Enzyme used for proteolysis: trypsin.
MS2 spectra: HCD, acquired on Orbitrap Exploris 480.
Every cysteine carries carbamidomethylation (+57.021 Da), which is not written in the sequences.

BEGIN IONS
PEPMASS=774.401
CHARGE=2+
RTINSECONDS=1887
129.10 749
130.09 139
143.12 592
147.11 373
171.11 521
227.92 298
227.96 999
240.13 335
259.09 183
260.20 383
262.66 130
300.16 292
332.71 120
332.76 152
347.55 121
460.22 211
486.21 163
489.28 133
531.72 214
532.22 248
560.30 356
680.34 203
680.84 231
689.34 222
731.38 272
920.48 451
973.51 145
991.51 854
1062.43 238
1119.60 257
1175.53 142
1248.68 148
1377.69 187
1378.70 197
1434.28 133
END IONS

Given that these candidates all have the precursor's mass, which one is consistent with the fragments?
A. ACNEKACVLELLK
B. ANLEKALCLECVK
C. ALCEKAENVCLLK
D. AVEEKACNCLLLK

D, AVEEKACNCLLLK.

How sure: secure, 99%
Assigned peaks: 147.11 -> y_1, 260.20 -> y_2, 920.48 -> y_7, 991.51 -> y_8, 1119.60 -> y_9, 560.30 -> y_9++, 1377.69 -> y_11, 689.34 -> y_11++, 171.11 -> b_2, 300.16 -> b_3, 1062.43 -> b_9, 531.72 -> b_9++, 1175.53 -> b_10, 129.10 -> y_1-H2O, 130.09 -> y_1-NH3, 680.34 -> y_11-H2O++, 680.84 -> y_11-NH3++, 143.12 -> a_2, 259.09 -> int. EE, 532.22 -> b_9++ isotope, 1378.70 -> y_11 isotope